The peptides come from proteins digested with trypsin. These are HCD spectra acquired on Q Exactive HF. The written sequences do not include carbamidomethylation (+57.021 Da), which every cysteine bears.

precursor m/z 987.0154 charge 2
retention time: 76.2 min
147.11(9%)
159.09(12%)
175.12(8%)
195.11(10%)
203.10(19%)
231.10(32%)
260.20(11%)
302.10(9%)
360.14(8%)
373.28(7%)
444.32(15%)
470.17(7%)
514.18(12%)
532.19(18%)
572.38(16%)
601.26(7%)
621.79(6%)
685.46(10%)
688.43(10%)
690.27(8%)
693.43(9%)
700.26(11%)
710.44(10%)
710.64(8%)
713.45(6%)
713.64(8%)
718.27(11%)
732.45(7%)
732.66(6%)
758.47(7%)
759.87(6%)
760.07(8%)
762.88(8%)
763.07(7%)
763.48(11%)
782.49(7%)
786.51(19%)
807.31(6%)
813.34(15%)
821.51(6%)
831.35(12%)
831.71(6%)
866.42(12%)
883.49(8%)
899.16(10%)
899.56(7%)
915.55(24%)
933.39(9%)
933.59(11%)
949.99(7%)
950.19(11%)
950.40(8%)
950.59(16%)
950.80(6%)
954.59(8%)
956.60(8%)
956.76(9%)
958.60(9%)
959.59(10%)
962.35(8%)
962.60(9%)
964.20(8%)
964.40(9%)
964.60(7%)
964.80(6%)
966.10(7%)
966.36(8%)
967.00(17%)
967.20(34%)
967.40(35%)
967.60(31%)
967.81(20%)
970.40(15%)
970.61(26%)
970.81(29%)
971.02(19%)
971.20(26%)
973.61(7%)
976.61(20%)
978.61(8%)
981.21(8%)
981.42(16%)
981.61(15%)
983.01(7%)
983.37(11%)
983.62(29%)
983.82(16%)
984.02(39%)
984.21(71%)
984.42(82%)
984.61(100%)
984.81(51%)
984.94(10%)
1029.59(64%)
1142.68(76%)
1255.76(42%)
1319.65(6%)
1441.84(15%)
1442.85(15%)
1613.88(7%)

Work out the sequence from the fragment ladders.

The 2+ precursor at m/z 987.0154 corresponds to a neutral mass of 1972.016 Da.

y ladder from the C-terminus, baseline water + proton = 19.018:
y1 147.11: +128.09 = K
y2 260.20: +113.09 = L/I
y3 373.28: +113.08 = L/I
y4 444.32: +71.04 = A
y5 572.38: +128.06 = Q
y6 685.46: +113.08 = L/I
y7 786.51: +101.05 = T
y8 915.55: +129.04 = E
y9 1029.59: +114.04 = N
y10 1142.68: +113.09 = L/I
y11 1255.76: +113.08 = L/I
y12 1441.84: +186.08 = W
y14 1613.88: +172.04 = a gap that could be D + G
Between the last y ion and the whole peptide (MH+): 359.14 = an open gap

b series, read from the N-terminus, beginning at a proton (1.007):
b2 231.10: +230.09 = a gap that could be E + T, or M + V
b3 360.14: +129.04 = E
b5 532.19: +172.05 = a gap that could be D + G
b6 718.27: +186.08 = W
b7 831.35: +113.08 = L/I

These singly charged ions give only part of the sequence: {230.09}E{172.05}WLLNETLQALLK. L stands for leucine or isoleucine, which have the same mass.

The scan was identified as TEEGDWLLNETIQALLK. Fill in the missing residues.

The gap of 230.09 is TE, calculated 230.090.
The gap of 172.05 is GD, calculated 172.048.
Its calculated mass is 1972.015 Da, and the precursor gives 1972.016.

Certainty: 0.99
Ions assigned: y(1) = 147.11; y(2) = 260.20; y(3) = 373.28; y(4) = 444.32; y(5) = 572.38; y(6) = 685.46; y(7) = 786.51; y(8) = 915.55; y(9) = 1029.59; y(10) = 1142.68; y(11) = 1255.76; y(12) = 1441.84; y(14) = 1613.88; b(2) = 231.10; b(3) = 360.14; b(5) = 532.19; b(6) = 718.27; b(7) = 831.35; b(5)-18 = 514.18; b(6)-18 = 700.26; b(7)-18 = 813.34; a(2) = 203.10; a(6) = 690.27; int. EGD = 302.10; imm. W = 159.09; y(12) iso1 = 1442.85